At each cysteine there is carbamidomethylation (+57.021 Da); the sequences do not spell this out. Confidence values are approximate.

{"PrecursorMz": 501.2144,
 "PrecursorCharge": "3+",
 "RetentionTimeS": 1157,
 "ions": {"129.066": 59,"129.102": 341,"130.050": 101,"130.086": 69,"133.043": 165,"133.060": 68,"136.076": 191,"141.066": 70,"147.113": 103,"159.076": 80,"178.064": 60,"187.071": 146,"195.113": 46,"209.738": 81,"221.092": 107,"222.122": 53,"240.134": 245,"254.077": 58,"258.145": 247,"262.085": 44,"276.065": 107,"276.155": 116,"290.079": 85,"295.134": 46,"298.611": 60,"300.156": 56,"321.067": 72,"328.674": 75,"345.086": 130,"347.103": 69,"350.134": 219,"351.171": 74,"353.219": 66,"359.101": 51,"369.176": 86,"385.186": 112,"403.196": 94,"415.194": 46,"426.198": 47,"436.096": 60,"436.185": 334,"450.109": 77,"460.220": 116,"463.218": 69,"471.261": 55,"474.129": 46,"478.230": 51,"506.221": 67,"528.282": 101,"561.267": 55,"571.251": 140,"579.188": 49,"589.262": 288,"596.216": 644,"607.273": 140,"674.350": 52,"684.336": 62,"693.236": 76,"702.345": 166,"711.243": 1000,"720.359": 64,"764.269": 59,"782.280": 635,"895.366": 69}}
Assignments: y(1) = 147.113, y(2) = 276.155, y(3) = 436.185, y(4) = 596.216, y(4)++ = 298.611, y(5) = 711.243, y(6) = 782.280, y(7) = 895.366, b(2) = 258.145, b(4) = 478.230, b(5) = 607.273, b(6) = 720.359, y(1)-H2O = 129.102, y(1)-NH3 = 130.086, y(4)-NH3 = 579.188, y(5)-H2O = 693.236, y(6)-H2O = 764.269, b(2)-H2O = 240.134, b(3)-H2O = 403.196, b(4)-H2O = 460.220, b(5)-H2O = 589.262, b(5)-H2O++ = 295.134, b(6)-H2O = 702.345, internal-GE-CO = 159.076, internal-GE = 187.071, internal-YG = 221.092, internal-CE-CO = 262.085, internal-DC = 276.065, internal-CE = 290.079, internal-GEL = 300.156, internal-CC = 321.067, internal-ADC = 347.103, internal-YGE = 350.134, internal-DCC = 436.096, internal-CCE = 450.109, internal-YGEL = 463.218, Imm-C(cam) = 133.043, Imm-Y = 136.076
Putative peptide: EKYGELADCCEK
ID confidence: secure
Modified residues: only the fixed ones; Molecular formula: C61H96N16O24S2; Precursor mass error: -0.7 ppm; Backbone bonds with an ion: 9 of 11; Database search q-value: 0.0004; Neutral mass: 1500.621 Da; Order not fixed by the main ion series: E1-K2, Y3-G4

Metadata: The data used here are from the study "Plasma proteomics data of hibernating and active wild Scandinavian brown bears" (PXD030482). Source organism: Ursus arctos arctos. Conditions of this sample: material: blood plasma (EDTA); extract: 50K MWCO filter permeate. Digestion enzyme: trypsin. Peptides were fragmented with HCD and the spectra were recorded on Q Exactive HF.